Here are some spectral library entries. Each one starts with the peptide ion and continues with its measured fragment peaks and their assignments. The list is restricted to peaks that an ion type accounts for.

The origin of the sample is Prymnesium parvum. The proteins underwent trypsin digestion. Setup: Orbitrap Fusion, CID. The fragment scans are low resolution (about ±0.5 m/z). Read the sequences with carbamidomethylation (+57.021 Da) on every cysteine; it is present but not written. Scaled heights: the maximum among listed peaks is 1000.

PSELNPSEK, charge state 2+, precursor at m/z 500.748
167.09/103 b2-18|185.15/404 b2|276.24/71 y2
296.09/197 b3-18|314.12/258 b3|363.15/71 y3
427.26/371 b4|428.26/117 b4+i|442.33/106 y4-18
460.26/585 y4|491.75/691 prec-18(2+)|524.28/233 b5-17
541.25/161 b5|574.26/583 y5|687.40/618 y6
688.37/68 y6+i|816.43/1000 y7|854.41/112 b8
885.50/65 y8-18|903.45/961 y8
Estimated confidence: secure